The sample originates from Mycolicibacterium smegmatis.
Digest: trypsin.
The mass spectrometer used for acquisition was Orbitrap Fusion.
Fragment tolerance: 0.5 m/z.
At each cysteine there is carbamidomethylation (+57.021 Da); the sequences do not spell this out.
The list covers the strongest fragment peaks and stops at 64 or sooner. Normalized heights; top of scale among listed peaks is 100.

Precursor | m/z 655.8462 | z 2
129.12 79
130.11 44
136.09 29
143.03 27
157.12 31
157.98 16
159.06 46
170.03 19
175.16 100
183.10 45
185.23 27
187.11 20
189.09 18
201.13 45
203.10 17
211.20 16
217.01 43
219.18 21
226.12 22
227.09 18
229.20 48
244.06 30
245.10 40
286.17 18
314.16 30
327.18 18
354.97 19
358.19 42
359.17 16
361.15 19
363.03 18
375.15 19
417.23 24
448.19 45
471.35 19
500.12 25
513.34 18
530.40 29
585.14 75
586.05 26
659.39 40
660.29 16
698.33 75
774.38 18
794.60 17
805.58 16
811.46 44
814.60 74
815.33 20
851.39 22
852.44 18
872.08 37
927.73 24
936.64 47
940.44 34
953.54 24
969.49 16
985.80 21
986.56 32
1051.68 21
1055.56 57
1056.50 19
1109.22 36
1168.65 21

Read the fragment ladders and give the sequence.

Precursor m/z = 655.8462, charge = 2+, neutral mass = 1309.678 Da.

y series, C-terminal end first, starting from the mass of water plus a proton (19.018):
y1 175.16: +156.14 = R
y2 361.15: +185.99 = W
y3 448.19: +87.04 = S
y5 698.33: +250.14 = a gap, perhaps H + L/I, or S + Y
y6 811.46: +113.13 = L/I
y7 940.44: +128.98 = E
y8 1055.56: +115.12 = D
y9 1168.65: +113.09 = L/I
Intact peptide (MH+) less the final y ion: 142.04 = tentatively A + A

b series from the N-terminal end, starting value H+ (1.007):
b2 143.03: +142.02 = tentatively A + A
b? 500.12: +357.09 = an unread stretch

Combined: [142.02 Da]LDEL[250.14 Da]SWR. These steps give only the mass of each gap. I and L are not distinguished.

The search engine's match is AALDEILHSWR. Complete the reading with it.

142.02: AA, 142.074 by calculation
250.14: LH, 250.143 by calculation
The peptide's calculated mass is 1309.678 Da.

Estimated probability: 99%
Peak identities: 143.03 b2, 157.12 y1-H2O, 159.06 imm. W, 175.16 y1, 361.15 y2, 448.19 y3, 500.12 b5, 585.14 y4 or y9++, 698.33 y5, 811.46 y6, 940.44 y7, 1055.56 y8, 1056.50 y8 isotope, 1168.65 y9